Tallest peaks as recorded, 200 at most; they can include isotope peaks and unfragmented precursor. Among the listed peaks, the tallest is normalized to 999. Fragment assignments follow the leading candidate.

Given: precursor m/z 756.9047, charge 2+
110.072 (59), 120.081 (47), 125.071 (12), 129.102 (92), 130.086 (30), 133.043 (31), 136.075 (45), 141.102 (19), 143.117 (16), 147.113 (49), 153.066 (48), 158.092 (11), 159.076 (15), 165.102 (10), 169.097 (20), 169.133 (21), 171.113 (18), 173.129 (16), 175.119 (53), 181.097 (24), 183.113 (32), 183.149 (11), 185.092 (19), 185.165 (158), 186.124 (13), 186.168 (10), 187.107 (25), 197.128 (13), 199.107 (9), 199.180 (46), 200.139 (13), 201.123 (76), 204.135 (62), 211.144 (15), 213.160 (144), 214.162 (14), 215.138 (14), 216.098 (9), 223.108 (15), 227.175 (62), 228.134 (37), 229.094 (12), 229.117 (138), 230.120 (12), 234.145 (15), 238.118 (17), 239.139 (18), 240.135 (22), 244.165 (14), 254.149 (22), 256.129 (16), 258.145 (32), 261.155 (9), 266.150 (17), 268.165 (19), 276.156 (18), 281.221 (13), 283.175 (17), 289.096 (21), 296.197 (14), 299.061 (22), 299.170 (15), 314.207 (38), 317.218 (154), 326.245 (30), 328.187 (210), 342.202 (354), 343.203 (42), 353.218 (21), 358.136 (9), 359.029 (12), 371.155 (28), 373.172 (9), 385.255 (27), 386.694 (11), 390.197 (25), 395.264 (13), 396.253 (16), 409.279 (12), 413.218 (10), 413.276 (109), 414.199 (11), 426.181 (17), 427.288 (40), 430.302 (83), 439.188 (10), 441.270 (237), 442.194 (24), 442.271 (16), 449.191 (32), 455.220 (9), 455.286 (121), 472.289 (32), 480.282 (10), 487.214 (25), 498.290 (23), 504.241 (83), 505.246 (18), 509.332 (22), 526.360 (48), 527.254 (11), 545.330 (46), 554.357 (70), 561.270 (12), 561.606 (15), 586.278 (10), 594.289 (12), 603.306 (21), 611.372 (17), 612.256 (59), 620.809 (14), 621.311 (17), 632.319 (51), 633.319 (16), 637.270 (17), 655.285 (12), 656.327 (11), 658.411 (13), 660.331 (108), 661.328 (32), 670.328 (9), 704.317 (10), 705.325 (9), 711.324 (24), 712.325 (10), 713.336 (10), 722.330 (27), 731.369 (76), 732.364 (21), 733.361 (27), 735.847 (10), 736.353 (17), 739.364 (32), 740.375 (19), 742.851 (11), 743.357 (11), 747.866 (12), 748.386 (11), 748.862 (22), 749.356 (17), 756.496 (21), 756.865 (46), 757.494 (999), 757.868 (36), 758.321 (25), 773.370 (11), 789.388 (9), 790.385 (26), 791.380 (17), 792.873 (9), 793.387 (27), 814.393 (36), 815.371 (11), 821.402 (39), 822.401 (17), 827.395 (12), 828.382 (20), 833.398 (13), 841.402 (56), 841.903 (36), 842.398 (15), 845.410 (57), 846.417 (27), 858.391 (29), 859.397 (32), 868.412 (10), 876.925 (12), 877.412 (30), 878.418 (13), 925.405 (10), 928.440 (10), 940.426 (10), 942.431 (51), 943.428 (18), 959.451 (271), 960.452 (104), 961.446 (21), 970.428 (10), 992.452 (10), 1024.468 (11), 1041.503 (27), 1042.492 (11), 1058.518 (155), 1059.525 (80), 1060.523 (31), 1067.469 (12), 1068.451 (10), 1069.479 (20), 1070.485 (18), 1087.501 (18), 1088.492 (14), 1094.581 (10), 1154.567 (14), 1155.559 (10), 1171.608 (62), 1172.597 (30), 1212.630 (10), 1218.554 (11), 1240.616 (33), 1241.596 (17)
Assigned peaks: 342.202 is b3 | 959.451 is y9 | 441.270 is int(DILV) | 1058.518 is y10 | 229.117 is b2 | 455.286 is b4 | 660.331 is y6 | 960.452 is y9 M+1 | 129.102 is y1-H2O | 504.241 is y4 | 1059.525 is y10 M+1 | 201.123 is a2 | 731.369 is y7 | 554.357 is b5 | 1171.608 is y11 | 845.410 is y8 | 942.431 is y9-NH3 | 147.113 is y1 | 526.360 is a5 | 343.203 is b3 M+1 | 427.288 is a4 | 314.207 is a3 | 228.134 is int(AGV) | 258.145 is y2-H2O | 1060.523 is y10 M+2 | 326.245 is int(ILV) | 130.086 is y1-NH3 | 1041.503 is y10-NH3 | 846.417 is y8 M+1 | 487.214 is y4-NH3 | 390.197 is y3 | 603.306 is y5 | 828.382 is y8-NH3 | 276.156 is y2 | 505.246 is y4 M+1 | 943.428 is y9-NH3 M+1 | 442.271 is int(DILV) M+1 | 1154.567 is y11-NH3 | 827.395 is y8-H2O | 230.120 is b2 M+1 | 414.199 is y8-H2O 2+ | 748.386 is parent-NH3 2+ | 586.278 is y5-NH3 | 373.172 is y3-NH3 | 358.136 is int(NNE)
Peptide matches:
  LDILVNNAGVNNEK	99%
Mods: none
Calculated monoisotopic mass: 1511.7944 Da
Precursor error: +0.3 ppm
Intensity explained: 37%
Bond coverage: 12 of 13
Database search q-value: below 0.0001
From protein: 15-hydroxyprostaglandin dehydrogenase [NAD(+)] (Hpgd, Q8VCC1)
Location: 85-98
Protein's organism: Mus musculus
Order not shown by the fragments: L1-D2

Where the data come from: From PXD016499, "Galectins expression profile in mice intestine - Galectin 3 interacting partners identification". Taxon: Mus musculus. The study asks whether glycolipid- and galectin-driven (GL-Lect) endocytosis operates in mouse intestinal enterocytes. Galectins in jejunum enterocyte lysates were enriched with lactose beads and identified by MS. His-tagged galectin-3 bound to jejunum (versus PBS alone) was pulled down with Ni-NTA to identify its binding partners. Recorded for this sample: strain: C57BL/6; material: jejunum enterocytes. Enzyme used for proteolysis: trypsin. Fragmentation: HCD.